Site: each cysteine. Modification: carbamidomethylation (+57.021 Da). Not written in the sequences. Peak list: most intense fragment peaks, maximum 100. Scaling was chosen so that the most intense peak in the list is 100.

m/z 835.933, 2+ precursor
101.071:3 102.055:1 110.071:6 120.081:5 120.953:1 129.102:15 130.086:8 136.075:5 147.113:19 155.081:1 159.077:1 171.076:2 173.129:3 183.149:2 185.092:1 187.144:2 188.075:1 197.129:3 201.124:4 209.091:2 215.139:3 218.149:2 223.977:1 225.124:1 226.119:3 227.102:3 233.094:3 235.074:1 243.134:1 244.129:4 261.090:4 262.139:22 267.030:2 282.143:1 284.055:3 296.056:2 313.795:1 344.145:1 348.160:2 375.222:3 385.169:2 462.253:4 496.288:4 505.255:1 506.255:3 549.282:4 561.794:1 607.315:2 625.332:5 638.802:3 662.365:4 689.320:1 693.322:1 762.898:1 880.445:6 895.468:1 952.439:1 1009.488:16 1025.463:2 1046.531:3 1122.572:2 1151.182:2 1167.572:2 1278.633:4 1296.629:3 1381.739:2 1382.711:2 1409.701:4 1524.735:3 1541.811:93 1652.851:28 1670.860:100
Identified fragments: 147.113 y1; 262.139 y2; 375.222 y3; 462.253 y4; 549.282 y5; 662.365 y6; 1046.531 y10; 1541.811 y14; 227.102 b2; 496.288 b4; 625.332 b5; 1009.488 b9; 505.255 b9(2+); 1122.572 b10; 561.794 b10(2+); 1296.629 b12; 1409.701 b13; 1524.735 b14; 129.102 y1-18; 130.086 y1-17; 244.129 y2-18; 762.898 y14-17(2+); 209.091 b2-18; 607.315 b5-18; 1278.633 b12-18; 102.055 a1; 1670.860 precursor; 173.129 int LS-28; 201.124 int LS; 215.139 int IE-28; 225.124 int IE-18; 243.134 int IE; 385.169 int PTAD
Putative peptide: EPRIEPTADLSSIDK
How sure: 98%
PTMs: none | Theoretical neutral mass: 1669.8523 Da | Cleavages seen: 10 of 14 | Neutral mass: 1669.851 Da | Residues the ladder does not order: R3-I4, P6-D9

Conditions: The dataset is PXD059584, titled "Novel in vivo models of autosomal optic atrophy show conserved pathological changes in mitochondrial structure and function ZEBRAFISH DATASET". Biological source: Danio rerio. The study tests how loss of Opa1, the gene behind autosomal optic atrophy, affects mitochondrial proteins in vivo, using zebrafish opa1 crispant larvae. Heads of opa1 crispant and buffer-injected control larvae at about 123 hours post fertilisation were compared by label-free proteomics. Sample conditions: material: larval heads. Digestion of the proteins employed trypsin. Spectra were acquired on Q Exactive. Fragments with a clear isotope pattern were recalculated as singly charged ions.